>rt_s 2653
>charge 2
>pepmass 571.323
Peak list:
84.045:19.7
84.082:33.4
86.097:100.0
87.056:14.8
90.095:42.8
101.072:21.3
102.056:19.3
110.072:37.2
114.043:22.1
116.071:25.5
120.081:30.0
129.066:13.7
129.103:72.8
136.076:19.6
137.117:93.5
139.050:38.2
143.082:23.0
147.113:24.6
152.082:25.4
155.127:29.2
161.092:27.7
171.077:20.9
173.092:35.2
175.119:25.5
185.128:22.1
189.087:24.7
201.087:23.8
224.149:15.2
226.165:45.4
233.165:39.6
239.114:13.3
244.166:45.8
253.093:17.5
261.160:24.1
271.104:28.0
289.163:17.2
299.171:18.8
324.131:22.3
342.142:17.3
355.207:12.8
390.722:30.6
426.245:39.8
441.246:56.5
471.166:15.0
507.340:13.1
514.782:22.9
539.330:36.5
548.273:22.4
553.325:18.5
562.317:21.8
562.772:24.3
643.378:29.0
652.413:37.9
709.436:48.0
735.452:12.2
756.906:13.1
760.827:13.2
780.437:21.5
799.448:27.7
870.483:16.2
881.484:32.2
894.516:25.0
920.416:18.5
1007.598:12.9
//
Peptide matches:
  LFTHAQLSPK 99%
Mods: none
Elemental formula: C53H84N14O14
Bond coverage: 6 of 9
Protein: Protein ROP (Rop, Q07327)
Residues: 435-444
Residues whose order the peaks leave open: A5-S8
Ion assignments: 84.045 -> imm Q-NH3 | 84.082 -> imm K-NH3 | 86.097 -> imm L/I | 101.072 -> imm Q | 110.072 -> imm H | 120.081 -> imm F | 129.103 -> y1-H2O | 147.113 -> y1 | 233.165 -> a2 | 244.166 -> y2 | 261.160 -> b2 | 390.722 -> y7²⁺ | 441.246 -> y8²⁺ | 514.782 -> y9²⁺ | 562.317 -> p-H2O²⁺ | 643.378 -> y6 | 780.437 -> y7 | 881.484 -> y8

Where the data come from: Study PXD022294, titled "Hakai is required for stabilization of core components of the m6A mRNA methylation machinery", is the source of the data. Species sampled: Drosophila melanogaster. Recorded for this sample: strain: S2R+; material: cells; silac mix: Hakai knockdown (heavy) vs lacZ control knockdown (light), forward. Peptides were generated by digestion with trypsin. Instrument and fragmentation method: Q Exactive Plus, HCD.